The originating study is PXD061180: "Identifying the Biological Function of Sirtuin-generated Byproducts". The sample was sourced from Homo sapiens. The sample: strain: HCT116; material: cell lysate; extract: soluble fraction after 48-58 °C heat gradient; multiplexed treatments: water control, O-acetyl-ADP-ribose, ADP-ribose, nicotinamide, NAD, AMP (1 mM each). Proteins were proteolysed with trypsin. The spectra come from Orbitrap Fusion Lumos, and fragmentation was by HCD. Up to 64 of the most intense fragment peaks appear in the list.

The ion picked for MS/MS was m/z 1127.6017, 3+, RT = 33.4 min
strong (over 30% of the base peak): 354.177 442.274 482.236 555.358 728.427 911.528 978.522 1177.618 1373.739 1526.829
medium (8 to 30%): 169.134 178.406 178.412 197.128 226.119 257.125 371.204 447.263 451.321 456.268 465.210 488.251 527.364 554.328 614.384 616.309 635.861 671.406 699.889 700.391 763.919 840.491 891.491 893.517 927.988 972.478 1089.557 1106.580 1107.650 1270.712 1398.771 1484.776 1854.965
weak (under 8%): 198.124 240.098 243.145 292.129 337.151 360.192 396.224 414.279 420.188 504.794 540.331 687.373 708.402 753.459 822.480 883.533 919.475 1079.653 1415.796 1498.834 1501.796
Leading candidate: (+304.21)-HIPTSAPVYQQPQQQPVAQSYGGYK(+304.21)
How sure: confident
PTMs: a TMTpro tag on the N-terminus and a TMTpro tag on K25; Elemental formula: C141[13C]14H236N36[15N]4O44; Precursor mass error: +0.7 ppm; Cleavages seen: 20 of 24; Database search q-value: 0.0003; Source protein: LIM and SH3 domain protein 1 (LASP1, Q14847); Residues: 163-187; Species: Homo sapiens; Observed mass: 3379.783 Da; Termini: one end was not made by the enzyme
Assigned peaks:
ion	m/z
internal PV-CO	169.134
internal PV	197.128
internal QP-CO	198.124
internal QP	226.119
internal QQ	257.125
internal YQ	292.129
internal QQP	354.177
internal PVY	360.192
internal QPVA	396.224
a1	414.279
internal YQQ	420.188
b1	442.274
b6-H2O++	447.263
y1	451.321
b6++	456.268
internal QQPQ	482.236
internal PVYQ	488.251
b7++	504.794
a2	527.364
b8++	554.328
b2	555.358
y2	614.384
internal PVYQQ	616.309
b9++	635.861
y3	671.406
y10++	687.373
b10++	699.889
b10++ isotope	700.391
y4	728.427
b4	753.459
b11++	763.919
b5-H2O	822.480
b5	840.491
a6	883.533
y5	891.491
b6-H2O	893.517
b6	911.528
y14-NH3++	919.475
y14++	927.988
y6	978.522
a8	1079.653
y7-NH3	1089.557
y7	1106.580
b8	1107.650
y8	1177.618
b9	1270.712
y10	1373.739
b10	1398.771
y11-NH3	1484.776
a11	1498.834
y11	1501.796
b11	1526.829
y14	1854.965